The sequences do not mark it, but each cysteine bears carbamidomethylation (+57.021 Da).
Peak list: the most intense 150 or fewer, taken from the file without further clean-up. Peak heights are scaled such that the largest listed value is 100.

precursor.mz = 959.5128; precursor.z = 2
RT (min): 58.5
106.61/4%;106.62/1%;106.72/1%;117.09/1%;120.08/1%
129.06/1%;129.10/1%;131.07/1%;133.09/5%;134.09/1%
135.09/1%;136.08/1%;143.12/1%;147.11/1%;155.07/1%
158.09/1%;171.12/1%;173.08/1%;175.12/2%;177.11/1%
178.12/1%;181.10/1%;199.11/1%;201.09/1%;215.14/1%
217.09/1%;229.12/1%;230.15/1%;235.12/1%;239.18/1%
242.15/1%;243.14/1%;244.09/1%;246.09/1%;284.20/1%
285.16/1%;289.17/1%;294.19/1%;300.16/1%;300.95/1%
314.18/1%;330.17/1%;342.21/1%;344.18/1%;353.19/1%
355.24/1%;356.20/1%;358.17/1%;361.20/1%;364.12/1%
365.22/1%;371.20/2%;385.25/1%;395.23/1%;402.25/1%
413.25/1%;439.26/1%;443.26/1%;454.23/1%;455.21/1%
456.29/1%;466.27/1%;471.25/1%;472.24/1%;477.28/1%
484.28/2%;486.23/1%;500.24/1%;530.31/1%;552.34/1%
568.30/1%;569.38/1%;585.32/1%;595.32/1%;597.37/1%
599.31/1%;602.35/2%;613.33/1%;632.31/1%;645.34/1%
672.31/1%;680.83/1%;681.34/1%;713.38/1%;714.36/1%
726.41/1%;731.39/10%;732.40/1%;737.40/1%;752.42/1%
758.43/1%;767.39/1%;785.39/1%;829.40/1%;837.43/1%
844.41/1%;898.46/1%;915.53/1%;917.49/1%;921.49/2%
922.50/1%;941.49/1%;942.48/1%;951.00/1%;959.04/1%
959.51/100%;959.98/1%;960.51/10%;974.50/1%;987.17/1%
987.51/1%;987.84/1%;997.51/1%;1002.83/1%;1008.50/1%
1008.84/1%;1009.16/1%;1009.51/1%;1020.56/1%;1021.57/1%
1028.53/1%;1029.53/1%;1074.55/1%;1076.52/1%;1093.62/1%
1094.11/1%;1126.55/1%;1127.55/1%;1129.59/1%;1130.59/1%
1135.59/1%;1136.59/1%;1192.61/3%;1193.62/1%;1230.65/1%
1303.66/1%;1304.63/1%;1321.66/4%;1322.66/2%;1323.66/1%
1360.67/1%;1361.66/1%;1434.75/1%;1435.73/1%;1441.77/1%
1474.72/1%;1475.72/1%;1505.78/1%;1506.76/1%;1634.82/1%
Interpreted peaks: 175.12 is y1 +R, 289.17 is y2 +N, 402.25 is y3 +L, 530.31 is y4 +Q, 645.34 is y5 +D, 758.43 is y6 +L, 921.49 is y7 +Y, 1020.56 is y8 +V, 1135.59 is y9 +D, 568.30 is y9^2+, 1192.61 is y10 +G, 1321.66 is y11 +E, 1434.75 is y12 +I, 1505.78 is y13 +A, 1634.82 is y14 +E, 171.12 is b2 +LG, 284.20 is b3 +L, 413.25 is b4 +E, 484.28 is b5 +A, 597.37 is b6 +I, 726.41 is b7 +E, 898.46 is b9 +GD, 158.09 is y1-NH3, 1304.63 is y11-NH3, 395.23 is b4-H2O, 466.27 is b5-H2O, 143.12 is a2, 385.25 is a4, 951.00 is prec-NH3^2+, 959.51 is prec^2+, 300.16 is int GLE, 314.18 is int LEA, 356.20 is int QLN, 371.20 is int GLEA, 136.08 is imm(Y), 922.50 is y7 M+1, 1021.57 is y8 M+1, 1136.59 is y9 M+1, 1193.62 is y10 M+1, 1322.66 is y11 M+1, 1323.66 is y11 M+2
What it could be: {"LGLEAIEGDVYLDQLNR": "99%"}
Modifications: none
Mass error: +13.9 ppm
Intensity explained: 64%
Bond coverage: 15 of 16
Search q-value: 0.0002
Protein: Branched-chain-amino-acid aminotransferase (CKN69_03620, A0A7Z8D2G6)
Residues: 260-276
Organism: Carnobacterium divergens
Stretches of unproven order: L1-G2
Another precursor seems to contribute: TDLLDETTYQQMIAFK (2+), giving 147.11 is y1, 217.09 is b2, 294.19 is y2, 330.17 is b3, 365.22 is y3, 443.26 is b4, 1028.53 is y8, 1129.59 is y9, 1474.72 is y12

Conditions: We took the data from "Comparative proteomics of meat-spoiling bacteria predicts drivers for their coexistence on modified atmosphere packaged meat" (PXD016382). The peptides come from proteins digested with trypsin. Instrument: Q Exactive HF-X (fragmentation by HCD).